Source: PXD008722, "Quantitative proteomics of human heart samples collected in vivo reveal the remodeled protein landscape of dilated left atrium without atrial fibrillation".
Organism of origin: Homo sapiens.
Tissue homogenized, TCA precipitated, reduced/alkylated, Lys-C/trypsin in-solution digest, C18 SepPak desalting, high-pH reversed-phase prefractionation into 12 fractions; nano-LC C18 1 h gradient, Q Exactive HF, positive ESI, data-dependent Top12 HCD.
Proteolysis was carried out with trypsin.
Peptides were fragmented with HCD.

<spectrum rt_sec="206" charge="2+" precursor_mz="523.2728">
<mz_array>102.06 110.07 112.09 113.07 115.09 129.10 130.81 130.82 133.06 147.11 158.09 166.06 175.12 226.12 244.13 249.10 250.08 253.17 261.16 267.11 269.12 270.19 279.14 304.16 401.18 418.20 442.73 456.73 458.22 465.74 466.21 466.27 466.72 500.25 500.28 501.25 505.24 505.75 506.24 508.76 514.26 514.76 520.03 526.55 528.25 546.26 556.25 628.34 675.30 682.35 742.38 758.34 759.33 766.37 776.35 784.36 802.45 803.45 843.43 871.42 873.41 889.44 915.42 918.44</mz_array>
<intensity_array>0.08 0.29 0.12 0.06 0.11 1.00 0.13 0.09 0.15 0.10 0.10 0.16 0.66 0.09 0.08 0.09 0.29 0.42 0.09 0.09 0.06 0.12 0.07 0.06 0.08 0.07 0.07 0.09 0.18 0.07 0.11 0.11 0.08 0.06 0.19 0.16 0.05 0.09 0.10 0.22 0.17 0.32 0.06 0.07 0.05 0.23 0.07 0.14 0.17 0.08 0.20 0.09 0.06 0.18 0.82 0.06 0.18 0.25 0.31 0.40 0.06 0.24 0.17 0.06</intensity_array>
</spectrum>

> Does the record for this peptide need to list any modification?
Modifications to report: none.

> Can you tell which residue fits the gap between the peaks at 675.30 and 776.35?
The two peaks differ by 101.05; this matches threonine (T), residue mass 101.05.

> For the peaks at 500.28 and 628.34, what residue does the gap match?
Difference 128.06, in line with glutamine (Q) (residue mass 128.06).

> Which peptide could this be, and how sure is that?
#1 LRTEQNER - 99%

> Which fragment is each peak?
175.12 y1, 304.16 y2, 418.20 y3, 546.26 y4, 675.30 y5, 776.35 y6, 270.19 b2, 500.28 b4, 628.34 b5, 742.38 b6, 871.42 b7, 158.09 y1-NH3, 401.18 y3-NH3, 528.25 y4-H2O, 758.34 y6-H2O, 759.33 y6-NH3, 915.42 y7-NH3, 458.22 y7-NH3++, 253.17 b2-NH3, 843.43 a7, 514.26 precursor-H2O++, 514.76 precursor-NH3++, 102.06 immonium E, 112.09 immonium R-NH3

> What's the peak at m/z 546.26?
What appears at m/z 546.26 is y4, namely the last 4 residues (QNER), charge 1+.